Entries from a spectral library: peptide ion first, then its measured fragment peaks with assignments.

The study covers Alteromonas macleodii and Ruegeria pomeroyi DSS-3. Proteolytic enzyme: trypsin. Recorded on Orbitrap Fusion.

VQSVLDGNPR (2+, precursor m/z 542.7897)
> 158.09 (3) <y(1)-NH3>
> 159.11 (3) <int(SV-CO)>
> 175.12 (11) <y(1)>
> 187.11 (3) <int(SV)>
> 194.08 (9)
> 200.14 (4) <a(2)>
> 203.10 (6)
> 211.11 (21) <b(2)-NH3>
> 216.10 (4) <int(QS)>
> 221.13 (21)
> 228.13 (37) <b(2)>
> 230.11 (6)
> 231.10 (3)
> 246.16 (4)
> 249.12 (3)
> 255.14 (15) <y(2)-NH3>
> 272.17 (11) <y(2)>
> 280.13 (4)
> 297.15 (19) <b(3)-H2O>
> 315.17 (13) <b(3)>
> 368.23 (3)
> 396.22 (3) <b(4)-H2O>
> 440.26 (5)
> 443.23 (57) <y(4)>
> 484.25 (9) <y(9)-H2O^2>
> 558.26 (28) <y(5)>
> 582.77 (3)
> 628.34 (4)
> 647.31 (3)
> 648.31 (3)
> 671.34 (44) <y(6)>
> 718.35 (4)
> 770.41 (17) <y(7)>
> 816.45 (5)
> 833.38 (7)
> 834.38 (14)
> 839.43 (4) <y(8)-H2O>
> 857.44 (100) <y(8)>
> 968.48 (9) <y(9)-NH3>
> 969.46 (5)
Confidence: confident, 99%

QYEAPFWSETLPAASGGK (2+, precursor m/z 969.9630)
> 159.09 (6) <imm(W)>
> 169.10 (6) <int(AP)>
> 175.12 (8)
> 201.09 (9) <int(EA)>
> 217.13 (20) <int(PF-CO)>
> 245.13 (17) <int(PF)>
> 246.12 (12)
> 247.11 (33)
> 261.15 (9) <y(3)>
> 264.13 (21) <a(2)>
> 274.12 (19) <b(2)-H2O>
> 275.10 (24) <b(2)-NH3>
> 292.13 (23) <b(2)>
> 348.19 (24) <y(4)>
> 387.20 (6)
> 403.16 (13) <b(3)-H2O>
> 404.14 (24) <b(3)-NH3>
> 419.22 (10) <y(5)>
> 421.17 (27) <b(3)>
> 431.21 (11) <int(PFW)>
> 474.20 (22) <b(4)-H2O>
> 475.18 (11) <b(4)-NH3>
> 492.21 (8) <b(4)>
> 569.30 (7) <y(7)-H2O>
> 587.31 (100) <y(7)>
> 700.40 (13) <y(8)>
> 724.36 (6) <y(14)^2>
> 730.32 (7)
> 801.45 (10) <y(9)>
> 843.40 (6)
> 858.44 (5)
> 930.50 (13) <y(10)>
> 960.96 (6) <precursor-H2O^2>
> 961.46 (11) <precursor-NH3^2>
> 1017.52 (30) <y(11)>
> 1156.53 (5)
> 1203.59 (14) <y(12)>
> 1204.61 (12)
> 1447.72 (46) <y(14)>
> 1519.78 (7)
Confidence: confident, 99%

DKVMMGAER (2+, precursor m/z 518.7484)
> 152.06 (3)
> 167.06 (21)
> 175.12 (26) <y(1)>
> 195.09 (14)
> 209.09 (14)
> 226.12 (29) <b(2)-H2O>
> 227.10 (3) <b(2)-NH3>
> 239.09 (6)
> 244.13 (21) <b(2)>
> 246.16 (4)
> 256.17 (6)
> 299.06 (100)
> 325.19 (7) <b(3)-H2O>
> 343.20 (22) <b(3)>
> 344.97 (17)
> 359.03 (12)
> 415.04 (16)
> 432.22 (17) <y(4)>
> 509.75 (8)
> 563.26 (35) <y(5)>
> 694.30 (68) <y(6)>
> 731.35 (14)
> 793.37 (60) <y(7)>
> 816.41 (5)
> 844.43 (6)
> 901.46 (30)
Confidence: confident, 99%